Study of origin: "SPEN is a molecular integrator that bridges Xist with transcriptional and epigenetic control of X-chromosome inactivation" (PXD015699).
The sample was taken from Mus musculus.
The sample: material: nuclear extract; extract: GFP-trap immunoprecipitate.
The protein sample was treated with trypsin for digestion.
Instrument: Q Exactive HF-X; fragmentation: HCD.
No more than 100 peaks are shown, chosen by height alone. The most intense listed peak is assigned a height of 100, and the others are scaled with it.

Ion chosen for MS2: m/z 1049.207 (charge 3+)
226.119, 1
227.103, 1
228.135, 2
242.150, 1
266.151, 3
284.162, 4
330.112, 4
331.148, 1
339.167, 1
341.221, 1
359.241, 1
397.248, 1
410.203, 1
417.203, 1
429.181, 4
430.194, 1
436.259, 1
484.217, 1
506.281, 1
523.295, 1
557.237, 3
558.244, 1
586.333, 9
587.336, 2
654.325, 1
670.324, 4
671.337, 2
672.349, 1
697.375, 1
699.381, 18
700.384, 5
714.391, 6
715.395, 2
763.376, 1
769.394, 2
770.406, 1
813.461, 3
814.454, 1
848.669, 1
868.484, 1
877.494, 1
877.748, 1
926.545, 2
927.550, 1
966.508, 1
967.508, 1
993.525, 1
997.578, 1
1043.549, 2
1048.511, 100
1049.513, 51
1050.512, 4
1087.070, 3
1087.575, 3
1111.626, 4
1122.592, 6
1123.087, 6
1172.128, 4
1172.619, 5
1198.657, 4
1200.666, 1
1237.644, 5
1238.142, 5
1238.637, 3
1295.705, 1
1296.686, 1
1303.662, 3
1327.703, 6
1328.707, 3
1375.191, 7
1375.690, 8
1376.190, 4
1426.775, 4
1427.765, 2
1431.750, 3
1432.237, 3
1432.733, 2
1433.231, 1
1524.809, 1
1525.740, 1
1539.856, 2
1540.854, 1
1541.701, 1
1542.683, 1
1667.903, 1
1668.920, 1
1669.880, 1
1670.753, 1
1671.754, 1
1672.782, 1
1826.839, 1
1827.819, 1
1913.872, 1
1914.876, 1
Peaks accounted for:
1375.690,y27^2+i
1375.191,y27^2
1122.592,y22^2
1123.087,y22^2+i
1237.644,y24^2
1238.142,y24^2+i
1376.190,y27^2+2i
284.162,b3
1172.128,y23^2
1087.575,y21^2+i
1087.070,y21^2
1431.750,y28^2
266.151,b3-H2O
1238.637,y24^2+2i
1043.549,y9
1667.903,y15-NH3
654.325,b7-H2O
397.248,b4
1668.920,y15-NH3+i
523.295,b6-H2O
1524.809,y30^2
436.259,b5-H2O
Top hit: PSVLGSMMVASTSAAASLQEALENAGRLIDR
Probability correct: 0.60